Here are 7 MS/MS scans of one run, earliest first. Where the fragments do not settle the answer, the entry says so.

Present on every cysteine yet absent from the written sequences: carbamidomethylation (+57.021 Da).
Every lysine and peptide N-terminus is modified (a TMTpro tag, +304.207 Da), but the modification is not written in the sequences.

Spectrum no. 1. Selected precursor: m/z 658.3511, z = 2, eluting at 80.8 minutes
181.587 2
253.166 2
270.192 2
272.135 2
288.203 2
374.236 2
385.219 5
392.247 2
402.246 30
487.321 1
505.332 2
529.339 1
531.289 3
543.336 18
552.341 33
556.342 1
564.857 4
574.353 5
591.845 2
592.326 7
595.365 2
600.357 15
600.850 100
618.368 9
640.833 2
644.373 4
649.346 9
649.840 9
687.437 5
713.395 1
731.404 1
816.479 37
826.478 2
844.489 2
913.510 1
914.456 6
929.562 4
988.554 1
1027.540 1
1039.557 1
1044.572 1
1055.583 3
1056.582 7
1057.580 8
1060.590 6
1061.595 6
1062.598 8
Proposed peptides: {"SLS(ph)IELRN": 0.75, "S(ph)LSIELRN": 0.25}
Positional isomers that this scan does not fully resolve.
From protein: Formate-nitrite transporter (PF3D7_0316600, O77389)
Peak annotations for the leading candidate:
181.587 2 ?
253.166 2 ?
270.192 2 internal-LR
272.135 2 y2-NH3
288.203 2 ?
374.236 2 ?
385.219 5 y3-NH3
392.247 2 b1
402.246 30 y3
487.321 1 b2-H2O
505.332 2 b2
529.339 1 ?
531.289 3 y4
543.336 18 b7-H3PO4^2
552.341 33 ?
556.342 1 ?
564.857 4 ?
574.353 5 b3-H3PO4
591.845 2 ?
592.326 7 b7^2
595.365 2 ?
600.357 15 ?
600.850 100 ?
618.368 9 ?
640.833 2 ?
644.373 4 y5
649.346 9 precursor-H2O^2
649.840 9 precursor-NH3^2
687.437 5 b4-H3PO4
713.395 1 y6-H3PO4
731.404 1 ?
816.479 37 b5-H3PO4
826.478 2 y7-H3PO4
844.489 2 ?
913.510 1 ?
914.456 6 b5
929.562 4 b6-H3PO4
988.554 1 ?
1027.540 1 b6
1039.557 1 ?
1044.572 1 ?
1055.583 3 ?
1056.582 7 ?
1057.580 8 ?
1060.590 6 ?
1061.595 6 ?
1062.598 8 ?

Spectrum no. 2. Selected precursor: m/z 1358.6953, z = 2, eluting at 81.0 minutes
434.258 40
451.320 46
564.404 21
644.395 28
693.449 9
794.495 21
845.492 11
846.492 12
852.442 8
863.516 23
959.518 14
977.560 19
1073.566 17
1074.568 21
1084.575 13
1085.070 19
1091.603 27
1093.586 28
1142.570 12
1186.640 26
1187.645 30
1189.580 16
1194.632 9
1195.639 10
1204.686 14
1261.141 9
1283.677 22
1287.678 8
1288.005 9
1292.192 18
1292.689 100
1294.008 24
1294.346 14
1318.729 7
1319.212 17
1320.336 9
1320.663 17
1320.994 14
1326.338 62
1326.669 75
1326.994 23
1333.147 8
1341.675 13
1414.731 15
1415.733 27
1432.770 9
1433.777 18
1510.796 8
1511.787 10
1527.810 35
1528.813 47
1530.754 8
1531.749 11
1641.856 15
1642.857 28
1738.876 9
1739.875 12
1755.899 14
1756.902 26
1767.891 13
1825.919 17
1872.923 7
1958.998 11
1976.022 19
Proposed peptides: {"EPISNNNLNNINNS(ph)TEIK": 0.90, "EPISNNNLNNINNST(ph)EIK": 0.05}
Positional isomers that this scan does not fully resolve.
Molecular formula: C99[13C]14H189N28[15N]4O42P
Explained intensity: 45%
Bonds covered: 12 of 17
From protein: Flap endonuclease 1 (FEN1, Q7K734)
Peak annotations for the leading candidate:
434.258 40 b1
451.320 46 y1
564.404 21 y2
644.395 28 b3
693.449 9 y3
794.495 21 y4
845.492 11 ?
846.492 12 ?
852.442 8 ?
863.516 23 y5-H3PO4
959.518 14 b6
977.560 19 y6-H3PO4
1073.566 17 ?
1074.568 21 ?
1084.575 13 ?
1085.070 19 ?
1091.603 27 y7-H3PO4
1093.586 28 ?
1142.570 12 ?
1186.640 26 b8
1187.645 30 b8 isotope
1189.580 16 y7
1194.632 9 ?
1195.639 10 ?
1204.686 14 y8-H3PO4
1261.141 9 ?
1283.677 22 ?
1287.678 8 ?
1288.005 9 ?
1292.192 18 ?
1292.689 100 ?
1294.008 24 ?
1294.346 14 ?
1318.729 7 y9-H3PO4
1319.212 17 ?
1320.336 9 ?
1320.663 17 ?
1320.994 14 ?
1326.338 62 ?
1326.669 75 ?
1326.994 23 ?
1333.147 8 ?
1341.675 13 ?
1414.731 15 b10
1415.733 27 ?
1432.770 9 y10-H3PO4
1433.777 18 ?
1510.796 8 b11-NH3
1511.787 10 b11-NH3 isotope
1527.810 35 b11
1528.813 47 b11 isotope
1530.754 8 y10
1531.749 11 y10 isotope
1641.856 15 b12
1642.857 28 b12 isotope
1738.876 9 b13-NH3
1739.875 12 y12-H2O
1755.899 14 b13
1756.902 26 b13 isotope
1767.891 13 ?
1825.919 17 ?
1872.923 7 ?
1958.998 11 ?
1976.022 19 ?

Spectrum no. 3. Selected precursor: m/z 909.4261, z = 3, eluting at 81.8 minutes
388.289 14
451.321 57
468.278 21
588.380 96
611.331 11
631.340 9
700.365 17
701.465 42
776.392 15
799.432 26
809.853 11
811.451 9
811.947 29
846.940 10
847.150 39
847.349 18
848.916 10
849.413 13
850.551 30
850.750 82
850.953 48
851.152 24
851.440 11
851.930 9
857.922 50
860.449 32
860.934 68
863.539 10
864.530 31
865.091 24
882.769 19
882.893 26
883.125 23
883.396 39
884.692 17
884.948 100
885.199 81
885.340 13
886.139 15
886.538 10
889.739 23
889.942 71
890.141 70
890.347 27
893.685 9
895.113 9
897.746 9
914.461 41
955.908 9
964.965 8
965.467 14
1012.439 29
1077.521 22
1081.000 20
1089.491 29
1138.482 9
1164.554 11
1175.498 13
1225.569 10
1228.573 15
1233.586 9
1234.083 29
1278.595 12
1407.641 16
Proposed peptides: {"YYS(ph)VDYSNENNEYIHK": 0.99}
Molecular formula: C107[13C]14H175N24[15N]4O41P
Explained intensity: 35%
Bonds covered: 10 of 15
From protein: Protein CINCH (PF3D7_0407800, Q9U0K8)
Peak annotations:
388.289 14 ?
451.321 57 y1
468.278 21 b1
588.380 96 y2
611.331 11 y7^2
631.340 9 b2
700.365 17 b3-H3PO4
701.465 42 y3
776.392 15 y10^2
799.432 26 b4-H3PO4
809.853 11 ?
811.451 9 ?
811.947 29 ?
846.940 10 ?
847.150 39 ?
847.349 18 ?
848.916 10 y11-H2O^2
849.413 13 y11-NH3^2
850.551 30 ?
850.750 82 ?
850.953 48 ?
851.152 24 ?
851.440 11 ?
851.930 9 ?
857.922 50 y11^2
860.449 32 ?
860.934 68 ?
863.539 10 ?
864.530 31 y4
865.091 24 ?
882.769 19 ?
882.893 26 ?
883.125 23 ?
883.396 39 ?
884.692 17 ?
884.948 100 ?
885.199 81 ?
885.340 13 ?
886.139 15 ?
886.538 10 ?
889.739 23 ?
889.942 71 ?
890.141 70 ?
890.347 27 ?
893.685 9 ?
895.113 9 ?
897.746 9 ?
914.461 41 b5-H3PO4
955.908 9 ?
964.965 8 y13^2
965.467 14 y13^2 isotope
1012.439 29 b5
1077.521 22 b6-H3PO4
1081.000 20 ?
1089.491 29 b15-H3PO4^2
1138.482 9 b15^2
1164.554 11 b7-H3PO4
1175.498 13 b6
1225.569 10 ?
1228.573 15 ?
1233.586 9 ?
1234.083 29 ?
1278.595 12 b8-H3PO4
1407.641 16 b9-H3PO4

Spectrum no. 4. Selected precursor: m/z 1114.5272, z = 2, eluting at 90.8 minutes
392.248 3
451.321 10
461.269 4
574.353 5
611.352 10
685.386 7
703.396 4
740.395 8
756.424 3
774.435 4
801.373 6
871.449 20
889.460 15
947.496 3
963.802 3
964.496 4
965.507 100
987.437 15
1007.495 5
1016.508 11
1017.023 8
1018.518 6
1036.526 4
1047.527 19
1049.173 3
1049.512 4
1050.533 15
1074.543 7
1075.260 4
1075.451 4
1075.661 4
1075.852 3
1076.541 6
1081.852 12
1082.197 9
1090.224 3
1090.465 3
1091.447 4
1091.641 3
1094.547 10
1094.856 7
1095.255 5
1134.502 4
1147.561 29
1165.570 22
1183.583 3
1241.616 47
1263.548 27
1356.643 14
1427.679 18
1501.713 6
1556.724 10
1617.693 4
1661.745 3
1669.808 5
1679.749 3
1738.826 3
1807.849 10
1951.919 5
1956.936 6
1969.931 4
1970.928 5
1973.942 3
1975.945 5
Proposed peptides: {"SS(ph)IEADFEPQECK": 0.95}
Molecular formula: C80[13C]14H149N18[15N]4O35PS
Explained intensity: 59%
Bonds covered: 11 of 12
From protein: Coronin (PF3D7_1251200, Q8I4S2)
Peak annotations:
392.248 3 b1
451.321 10 y1
461.269 4 b2-H3PO4
574.353 5 b3-H3PO4
611.352 10 y2
685.386 7 ?
703.396 4 b4-H3PO4
740.395 8 y3
756.424 3 ?
774.435 4 b5-H3PO4
801.373 6 b4
871.449 20 ?
889.460 15 b6-H3PO4
947.496 3 y5-H2O
963.802 3 ?
964.496 4 ?
965.507 100 y5
987.437 15 b6
1007.495 5 ?
1016.508 11 ?
1017.023 8 ?
1018.518 6 ?
1036.526 4 b7-H3PO4
1047.527 19 ?
1049.173 3 ?
1049.512 4 ?
1050.533 15 ?
1074.543 7 ?
1075.260 4 ?
1075.451 4 ?
1075.661 4 ?
1075.852 3 ?
1076.541 6 y6-H2O
1081.852 12 ?
1082.197 9 ?
1090.224 3 ?
1090.465 3 ?
1091.447 4 ?
1091.641 3 ?
1094.547 10 y6
1094.856 7 ?
1095.255 5 ?
1134.502 4 b7
1147.561 29 ?
1165.570 22 b8-H3PO4
1183.583 3 ?
1241.616 47 y7
1263.548 27 b8
1356.643 14 y8
1427.679 18 y9
1501.713 6 ?
1556.724 10 y10
1617.693 4 b11
1661.745 3 ?
1669.808 5 y11
1679.749 3 b12-H3PO4
1738.826 3 y12-H3PO4
1807.849 10 ?
1951.919 5 ?
1956.936 6 ?
1969.931 4 ?
1970.928 5 ?
1973.942 3 ?
1975.945 5 ?

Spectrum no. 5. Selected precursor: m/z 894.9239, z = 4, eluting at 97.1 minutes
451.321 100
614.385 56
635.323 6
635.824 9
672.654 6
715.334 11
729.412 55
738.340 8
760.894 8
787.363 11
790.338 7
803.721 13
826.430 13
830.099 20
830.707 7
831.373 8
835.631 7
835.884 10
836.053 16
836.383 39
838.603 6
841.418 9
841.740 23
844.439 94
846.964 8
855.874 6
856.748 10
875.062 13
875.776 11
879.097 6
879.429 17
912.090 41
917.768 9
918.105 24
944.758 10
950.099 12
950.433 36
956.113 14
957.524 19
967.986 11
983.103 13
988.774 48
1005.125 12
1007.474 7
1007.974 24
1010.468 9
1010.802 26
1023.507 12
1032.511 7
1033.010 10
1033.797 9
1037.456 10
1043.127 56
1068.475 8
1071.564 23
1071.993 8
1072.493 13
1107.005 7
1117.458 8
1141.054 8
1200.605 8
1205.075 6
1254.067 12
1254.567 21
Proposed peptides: {"DINNIHEEIHS(ph)NNVESFENLDDYK": 0.85, "DINNIHEEIHSNNVES(ph)FENLDDYK": 0.05}
Positional isomers that this scan does not fully resolve.
Molecular formula: C139[13C]14H233N36[15N]4O56P
Explained intensity: 44%
Bonds covered: 10 of 23
From protein: SANT domain-containing protein (PF3D7_1225200, Q8I5G5)
Peak annotations for the leading candidate:
451.321 100 y1
614.385 56 y2
635.323 6 b8^2
635.824 9 ?
672.654 6 ?
715.334 11 ?
729.412 55 y3
738.340 8 ?
760.894 8 ?
787.363 11 ?
790.338 7 ?
803.721 13 ?
826.430 13 y4-H2O
830.099 20 ?
830.707 7 ?
831.373 8 ?
835.631 7 ?
835.884 10 ?
836.053 16 b18^3
836.383 39 b18^3 isotope
838.603 6 ?
841.418 9 ?
841.740 23 ?
844.439 94 y4
846.964 8 ?
855.874 6 ?
856.748 10 ?
875.062 13 ?
875.776 11 ?
879.097 6 ?
879.429 17 ?
912.090 41 ?
917.768 9 ?
918.105 24 ?
944.758 10 ?
950.099 12 b21^3
950.433 36 b21^3 isotope
956.113 14 ?
957.524 19 y5
967.986 11 ?
983.103 13 ?
988.774 48 ?
1005.125 12 ?
1007.474 7 b14^2
1007.974 24 ?
1010.468 9 ?
1010.802 26 ?
1023.507 12 ?
1032.511 7 ?
1033.010 10 ?
1033.797 9 ?
1037.456 10 ?
1043.127 56 ?
1068.475 8 ?
1071.564 23 y6
1071.993 8 b15^2
1072.493 13 b15^2 isotope
1107.005 7 b16-NH3^2
1117.458 8 ?
1141.054 8 ?
1200.605 8 y7
1205.075 6 ?
1254.067 12 ?
1254.567 21 ?

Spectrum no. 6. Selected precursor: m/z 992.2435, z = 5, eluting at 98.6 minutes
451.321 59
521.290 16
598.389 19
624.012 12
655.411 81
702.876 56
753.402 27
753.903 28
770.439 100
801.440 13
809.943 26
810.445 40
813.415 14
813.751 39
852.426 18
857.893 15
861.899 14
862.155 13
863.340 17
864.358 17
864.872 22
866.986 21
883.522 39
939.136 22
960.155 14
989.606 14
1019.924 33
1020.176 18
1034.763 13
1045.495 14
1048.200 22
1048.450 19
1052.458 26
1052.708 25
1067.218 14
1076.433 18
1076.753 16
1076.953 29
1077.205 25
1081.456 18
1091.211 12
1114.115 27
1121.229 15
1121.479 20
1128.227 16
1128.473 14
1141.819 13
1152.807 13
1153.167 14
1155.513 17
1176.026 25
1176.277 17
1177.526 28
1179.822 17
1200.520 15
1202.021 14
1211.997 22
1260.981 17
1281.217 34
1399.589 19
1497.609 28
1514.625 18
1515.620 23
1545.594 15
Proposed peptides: {"TDNENNYEDDNVMHNQS(ph)DYQYDHLLTPGTEHLDGFK": 0.65, "TDNENNYEDDNVMHNQSDY(ph)QYDHLLTPGTEHLDGFK": 0.10, "TDNENNYEDDNVMHNQSDYQY(ph)DHLLTPGTEHLDGFK": 0.05, "TDNENNYEDDNVMHNQSDYQYDHLLT(ph)PGTEHLDGFK": 0.05}
Positional isomers that this scan does not fully resolve.
From protein: Cation transporting P-ATPase (PF3D7_0504000, Q8I461)
Peak annotations for the leading candidate:
451.321 59 y1
521.290 16 b2
598.389 19 y2
624.012 12 ?
655.411 81 y3
702.876 56 y10^2
753.402 27 y11^2
753.903 28 y11^2 isotope
770.439 100 y4
801.440 13 ?
809.943 26 y12^2
810.445 40 y12^2 isotope
813.415 14 y18^3
813.751 39 y18^3 isotope
852.426 18 ?
857.893 15 ?
861.899 14 ?
862.155 13 ?
863.340 17 ?
864.358 17 ?
864.872 22 ?
866.986 21 ?
883.522 39 y5
939.136 22 ?
960.155 14 ?
989.606 14 ?
1019.924 33 ?
1020.176 18 ?
1034.763 13 ?
1045.495 14 ?
1048.200 22 ?
1048.450 19 ?
1052.458 26 ?
1052.708 25 ?
1067.218 14 ?
1076.433 18 ?
1076.753 16 ?
1076.953 29 ?
1077.205 25 ?
1081.456 18 ?
1091.211 12 ?
1114.115 27 ?
1121.229 15 ?
1121.479 20 ?
1128.227 16 ?
1128.473 14 ?
1141.819 13 ?
1152.807 13 ?
1153.167 14 ?
1155.513 17 ?
1176.026 25 ?
1176.277 17 ?
1177.526 28 ?
1179.822 17 ?
1200.520 15 ?
1202.021 14 ?
1211.997 22 ?
1260.981 17 ?
1281.217 34 ?
1399.589 19 b9
1497.609 28 b10-NH3
1514.625 18 b10
1515.620 23 b10 isotope
1545.594 15 ?

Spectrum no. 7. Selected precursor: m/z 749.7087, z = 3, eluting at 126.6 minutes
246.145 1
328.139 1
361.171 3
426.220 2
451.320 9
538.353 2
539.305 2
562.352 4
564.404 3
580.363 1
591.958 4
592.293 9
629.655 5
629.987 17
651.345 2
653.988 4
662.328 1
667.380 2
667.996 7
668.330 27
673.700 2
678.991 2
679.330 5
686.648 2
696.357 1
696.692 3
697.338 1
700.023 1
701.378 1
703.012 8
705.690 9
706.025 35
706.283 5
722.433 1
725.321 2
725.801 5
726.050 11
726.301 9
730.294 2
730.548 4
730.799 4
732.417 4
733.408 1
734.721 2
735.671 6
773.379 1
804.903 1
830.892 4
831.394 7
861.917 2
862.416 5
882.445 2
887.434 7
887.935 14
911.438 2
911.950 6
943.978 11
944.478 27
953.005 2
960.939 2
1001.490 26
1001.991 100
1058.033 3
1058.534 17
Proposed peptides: {"KSSFY(ph)EDDLLDIN": 0.85}
Molecular formula: C85[13C]14H154N17[15N]4O35P
Explained intensity: 17%
Bonds covered: 7 of 12
From protein: Bifunctional glucose-6-phosphate 1-dehydrogenase/6-phosphogluconolactonase (GluPho, Q8IKU0)
Peak annotations:
246.145 1 y2
328.139 1 ?
361.171 3 y3
426.220 2 ?
451.320 9 ?
538.353 2 ?
539.305 2 ?
562.352 4 ?
564.404 3 ?
580.363 1 ?
591.958 4 ?
592.293 9 ?
629.655 5 ?
629.987 17 ?
651.345 2 b5^2
653.988 4 ?
662.328 1 ?
667.380 2 ?
667.996 7 ?
668.330 27 ?
673.700 2 ?
678.991 2 ?
679.330 5 ?
686.648 2 ?
696.357 1 ?
696.692 3 ?
697.338 1 ?
700.023 1 ?
701.378 1 ?
703.012 8 ?
705.690 9 ?
706.025 35 ?
706.283 5 ?
722.433 1 ?
725.321 2 ?
725.801 5 ?
726.050 11 ?
726.301 9 ?
730.294 2 ?
730.548 4 ?
730.799 4 ?
732.417 4 ?
733.408 1 ?
734.721 2 ?
735.671 6 ?
773.379 1 b7^2
804.903 1 ?
830.892 4 b8^2
831.394 7 b8^2 isotope
861.917 2 ?
862.416 5 ?
882.445 2 ?
887.434 7 b9^2
887.935 14 b9^2 isotope
911.438 2 ?
911.950 6 ?
943.978 11 b10^2
944.478 27 ?
953.005 2 ?
960.939 2 ?
1001.490 26 b11^2
1001.991 100 ?
1058.033 3 b12^2
1058.534 17 ?

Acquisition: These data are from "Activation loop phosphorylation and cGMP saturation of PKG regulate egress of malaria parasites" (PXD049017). Taxonomy: Plasmodium falciparum 3D7. Recorded for this sample: strain: 3D7; material: schizonts; treatment: compound 2 for 2 h then washout for 15 min; extract: phosphopeptides (SMOAC TiO2 and Fe-NTA), high pH reversed-phase fraction; tmt mix: PKG-GFP control, pkg T695A and pkg T695E lines (rapamycin treated), 3 biological x 2 technical replicates; fraction: 4. Digestion protease: trypsin. Recorded with CID fragmentation (instrument: Orbitrap Eclipse).